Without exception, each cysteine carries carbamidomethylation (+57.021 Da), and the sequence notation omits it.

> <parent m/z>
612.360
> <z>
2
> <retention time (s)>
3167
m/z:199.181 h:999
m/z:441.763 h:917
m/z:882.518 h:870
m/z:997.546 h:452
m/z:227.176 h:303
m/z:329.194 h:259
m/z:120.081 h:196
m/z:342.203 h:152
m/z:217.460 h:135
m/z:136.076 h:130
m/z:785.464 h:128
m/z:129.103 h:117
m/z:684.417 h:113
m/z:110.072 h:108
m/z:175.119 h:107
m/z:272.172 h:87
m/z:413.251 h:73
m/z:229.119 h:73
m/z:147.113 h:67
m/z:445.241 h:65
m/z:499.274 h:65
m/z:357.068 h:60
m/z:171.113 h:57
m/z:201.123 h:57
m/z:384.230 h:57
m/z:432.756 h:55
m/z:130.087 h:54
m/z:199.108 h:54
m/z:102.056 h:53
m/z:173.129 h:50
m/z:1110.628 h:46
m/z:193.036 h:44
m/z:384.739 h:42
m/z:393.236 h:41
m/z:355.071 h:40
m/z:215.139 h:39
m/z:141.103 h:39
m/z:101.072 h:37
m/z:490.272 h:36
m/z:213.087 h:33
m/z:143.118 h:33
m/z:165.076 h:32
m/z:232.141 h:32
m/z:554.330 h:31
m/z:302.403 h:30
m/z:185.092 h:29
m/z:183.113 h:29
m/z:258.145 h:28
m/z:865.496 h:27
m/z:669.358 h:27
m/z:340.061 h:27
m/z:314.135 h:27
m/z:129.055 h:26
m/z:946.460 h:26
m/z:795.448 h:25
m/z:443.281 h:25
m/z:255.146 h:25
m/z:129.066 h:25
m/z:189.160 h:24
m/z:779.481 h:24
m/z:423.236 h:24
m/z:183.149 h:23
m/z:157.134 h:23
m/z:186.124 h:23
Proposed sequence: ILDPTK(gg)LGPR (0.99)
Molecular formula: C54H94N16O16 | Theoretical neutral mass: 1222.7034 Da | Intensity explained: 75% | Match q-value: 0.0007 | Order not shown by the fragments: K6-L7
Peak identities: 143.12 internal LG-CO, 171.11 internal LG, 175.12 y1+, 185.09 internal DP-CO, 199.11 internal PT, 199.18 a2+, 201.12 internal LD-CO, 213.09 internal DP, 227.18 b2+, 229.12 internal LD, 255.15 y2-NH3+, 272.17 y2+, 314.14 internal DPT, 329.19 y3+, 342.20 b3+, 384.23 y6-H2O++, 393.24 y6++, 413.25 internal K(gg)LG, 432.76 y7-H2O++, 441.76 y7++, 490.27 y8-H2O++, 499.27 y8++, 554.33 internal PTK(gg)L, 684.42 y5+, 785.46 y6+, 865.50 y7-NH3+, 882.52 y7+, 997.55 y8+, 1110.63 y9+

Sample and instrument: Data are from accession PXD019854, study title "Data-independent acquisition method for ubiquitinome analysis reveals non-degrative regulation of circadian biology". Species sampled: Homo sapiens. Digested with trypsin. Instrument = Q Exactive; fragmentation = HCD.